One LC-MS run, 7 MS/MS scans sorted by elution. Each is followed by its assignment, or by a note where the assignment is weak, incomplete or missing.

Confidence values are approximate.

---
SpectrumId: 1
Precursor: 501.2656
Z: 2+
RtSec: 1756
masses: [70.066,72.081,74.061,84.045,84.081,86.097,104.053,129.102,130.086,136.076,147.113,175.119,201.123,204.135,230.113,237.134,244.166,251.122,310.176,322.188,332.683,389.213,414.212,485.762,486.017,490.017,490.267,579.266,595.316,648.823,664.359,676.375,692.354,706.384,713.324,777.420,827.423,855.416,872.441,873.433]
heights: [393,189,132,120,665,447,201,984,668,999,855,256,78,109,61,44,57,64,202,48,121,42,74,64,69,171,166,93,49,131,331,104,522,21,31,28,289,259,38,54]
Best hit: MFRGSLYK [0.50]
Fragment matches:
Y immonium	136.076
y1-18	129.102
y1	147.113
y1-17	130.086
K-17 immonium	84.081
b6	692.354
L/I immonium	86.097
a6	664.359
a7	827.423
b7	855.416
y2	310.176
M immonium	104.053
b5	579.266
internal-SL	201.123
a2	251.122
y6-17	706.384

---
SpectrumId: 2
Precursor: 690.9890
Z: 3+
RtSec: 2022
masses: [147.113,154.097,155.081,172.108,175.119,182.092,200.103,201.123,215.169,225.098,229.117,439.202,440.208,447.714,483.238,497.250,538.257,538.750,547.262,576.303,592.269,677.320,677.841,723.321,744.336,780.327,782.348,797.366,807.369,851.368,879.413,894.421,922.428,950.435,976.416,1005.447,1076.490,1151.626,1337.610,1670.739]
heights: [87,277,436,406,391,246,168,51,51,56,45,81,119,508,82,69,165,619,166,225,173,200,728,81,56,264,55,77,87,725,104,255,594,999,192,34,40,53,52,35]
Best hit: not identified

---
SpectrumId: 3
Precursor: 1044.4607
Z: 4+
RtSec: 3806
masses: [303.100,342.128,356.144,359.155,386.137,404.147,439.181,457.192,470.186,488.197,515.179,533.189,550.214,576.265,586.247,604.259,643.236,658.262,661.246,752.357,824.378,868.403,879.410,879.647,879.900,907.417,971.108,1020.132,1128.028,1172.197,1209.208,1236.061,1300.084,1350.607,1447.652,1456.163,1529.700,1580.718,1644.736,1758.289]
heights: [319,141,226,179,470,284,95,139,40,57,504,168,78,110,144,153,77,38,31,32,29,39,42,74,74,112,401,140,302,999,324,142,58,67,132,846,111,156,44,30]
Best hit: unknown

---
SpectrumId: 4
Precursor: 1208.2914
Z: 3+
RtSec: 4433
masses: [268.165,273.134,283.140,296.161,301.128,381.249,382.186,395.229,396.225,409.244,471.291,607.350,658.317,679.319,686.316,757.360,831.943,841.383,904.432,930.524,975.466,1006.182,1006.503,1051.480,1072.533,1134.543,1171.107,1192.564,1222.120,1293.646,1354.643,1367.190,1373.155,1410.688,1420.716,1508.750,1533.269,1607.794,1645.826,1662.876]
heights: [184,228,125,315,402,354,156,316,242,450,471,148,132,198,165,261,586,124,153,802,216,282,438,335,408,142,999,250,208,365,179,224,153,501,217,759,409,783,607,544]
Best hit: [-17.0265]-QALLPTPVSFGSTPPSPYHPPPQSEQVNSKPLNK [0.90]
Modifications: cyclisation to pyroglutamate on the N-terminus; Molecular formula: C165H252N42O50; Bond coverage: 9 of 33; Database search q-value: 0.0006
Fragment matches:
y21^2	1171.107
y30^2	1607.794
y28^2	1508.750
y15-17	1645.826
y15^2	831.943
y15	1662.876
y26^2	1410.688
y4	471.291
b4	409.244
internal-YH	301.128
y24^2	1293.646
a4	381.249
internal-PTPV	395.229
b3	296.161
internal-YH-28	273.134
y25^2	1367.190
internal-PPSPYH	679.319
a3	268.165
b6	607.350

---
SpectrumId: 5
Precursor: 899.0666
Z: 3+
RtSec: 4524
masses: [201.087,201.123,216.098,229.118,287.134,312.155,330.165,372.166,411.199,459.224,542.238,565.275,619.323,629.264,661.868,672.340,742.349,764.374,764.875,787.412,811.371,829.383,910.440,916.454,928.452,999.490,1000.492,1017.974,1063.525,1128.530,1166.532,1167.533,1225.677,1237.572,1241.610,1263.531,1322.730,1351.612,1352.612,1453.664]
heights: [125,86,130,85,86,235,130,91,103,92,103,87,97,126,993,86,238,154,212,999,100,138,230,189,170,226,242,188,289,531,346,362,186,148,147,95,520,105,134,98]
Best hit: unidentified
Some peaks fit a peptide that may have been co-isolated: AYHEQLSVAEITNACFEPANQMVK (3+), giving b3 372.166, y5 619.323, b5 629.264, b6 742.349, y7 787.412, b7 829.383, y8 916.454, b8 928.452, b9 999.490, y9 1063.525, b10 1128.530, y10 1166.532, y11 1237.572, b11 1241.610, y12 1351.612

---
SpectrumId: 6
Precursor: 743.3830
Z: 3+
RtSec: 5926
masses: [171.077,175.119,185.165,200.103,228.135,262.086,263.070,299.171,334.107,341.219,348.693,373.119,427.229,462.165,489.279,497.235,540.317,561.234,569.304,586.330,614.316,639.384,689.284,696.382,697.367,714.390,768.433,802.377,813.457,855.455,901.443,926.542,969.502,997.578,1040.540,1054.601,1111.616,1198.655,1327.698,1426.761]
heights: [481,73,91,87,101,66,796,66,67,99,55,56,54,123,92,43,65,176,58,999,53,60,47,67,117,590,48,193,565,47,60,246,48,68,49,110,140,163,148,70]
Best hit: unknown

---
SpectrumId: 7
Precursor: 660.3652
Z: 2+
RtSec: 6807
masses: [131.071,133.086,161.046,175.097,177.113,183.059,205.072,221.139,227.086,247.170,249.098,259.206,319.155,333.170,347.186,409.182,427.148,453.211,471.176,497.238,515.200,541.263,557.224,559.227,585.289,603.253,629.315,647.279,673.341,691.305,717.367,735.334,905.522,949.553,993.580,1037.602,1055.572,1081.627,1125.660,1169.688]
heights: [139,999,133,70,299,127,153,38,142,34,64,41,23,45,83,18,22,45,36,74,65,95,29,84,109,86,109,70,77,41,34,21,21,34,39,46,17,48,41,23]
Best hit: unassigned

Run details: Sampled organism(s): Mus musculus. Proteolysis: trypsin. For these measurements the instrument was Q Exactive HF-X and fragmentation was done by HCD.